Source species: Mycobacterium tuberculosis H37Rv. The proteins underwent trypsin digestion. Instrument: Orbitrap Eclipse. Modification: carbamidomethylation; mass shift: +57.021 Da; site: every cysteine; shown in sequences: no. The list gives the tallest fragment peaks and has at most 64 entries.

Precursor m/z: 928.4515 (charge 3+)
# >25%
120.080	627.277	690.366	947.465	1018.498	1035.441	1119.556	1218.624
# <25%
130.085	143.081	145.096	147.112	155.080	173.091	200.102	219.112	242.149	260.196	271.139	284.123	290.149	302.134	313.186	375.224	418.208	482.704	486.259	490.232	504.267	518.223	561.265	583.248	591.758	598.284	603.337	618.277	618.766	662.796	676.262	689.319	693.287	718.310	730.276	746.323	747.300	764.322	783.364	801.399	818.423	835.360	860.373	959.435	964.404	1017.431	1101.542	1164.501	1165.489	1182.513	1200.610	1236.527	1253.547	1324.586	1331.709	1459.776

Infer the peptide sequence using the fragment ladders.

The precursor's neutral mass is 2782.333 Da, given m/z 928.4515 and charge 3+.

y ions, from the C-terminus, starting at water plus a proton (19.018):
y1 147.112: +128.094 = K
y2 260.196: +113.084 = L/I
y3 375.224: +115.028 = D
y4 504.267: +129.043 = E
y5 603.337: +99.070 = V
y6 690.366: +87.029 = S
y7 818.423: +128.057 = Q
y8 947.465: +129.042 = E
y9 1018.498: +71.033 = A
y10 1119.556: +101.058 = T
y11 1218.624: +99.068 = V
y12 1331.709: +113.085 = L/I
y13 1459.776: +128.067 = Q
Mass difference, last y ion to MH+: 1323.56 = a gap of unknown composition

b fragments, read from the N-terminus, starting with one proton (1.007):
b2 173.091: +172.084 = a gap (could be A + T, in either order)
b3 302.134: +129.043 = E
b? 693.287: +391.153 = a gap of unknown composition
b? 764.322: +71.035 = A
b? 835.360: +71.038 = A
b? 964.404: +129.044 = E
b? 1035.441: +71.037 = A
b? 1182.513: +147.072 = F
b? 1253.547: +71.034 = A
b? 1324.586: +71.039 = A

These steps get as far as <gap 172.084>E<gap 391.153>AAEAFAAQLVTAEQSVEDLK, leaving the gaps open. Mass does not tell L from I, so L stands for either.

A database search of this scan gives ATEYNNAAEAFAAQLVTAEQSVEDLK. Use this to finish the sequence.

172.084 Da is AT, whose residues add up to 172.085.
391.153 Da is YNN, whose residues add up to 391.149.
Calculated mass 2782.330 Da; observed 2782.333 Da.

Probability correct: 99%
Fragment annotation: 120.080 Imm-F; 130.085 y1-NH3; 143.081 internal AA; 145.096 a2; 147.112 y1; 155.080 b2-H2O; 173.091 b2; 200.102 internal AQ; 219.112 internal AF; 242.149 internal QL; 260.196 y2; 271.139 internal AAQ; 284.123 b3-H2O; 290.149 internal AFA; 302.134 b3; 313.186 internal AQL; 375.224 y3; 418.208 internal FAAQ; 486.259 y4-H2O; 504.267 y4; 603.337 y5; 676.262 b6-NH3; 690.366 y6; 693.287 b6; 746.323 b7-H2O; 747.300 b7-NH3; 764.322 b7; 801.399 y7-NH3; 818.423 y7; 835.360 b8; 947.465 y8; 964.404 b9; 1017.431 b10-H2O; 1018.498 y9; 1035.441 b10; 1101.542 y10-H2O; 1119.556 y10; 1164.501 b11-H2O; 1165.489 b11-NH3; 1182.513 b11; 1200.610 y11-H2O; 1218.624 y11; 1236.527 b12-NH3; 1253.547 b12; 1324.586 b13; 1331.709 y12; 1459.776 y13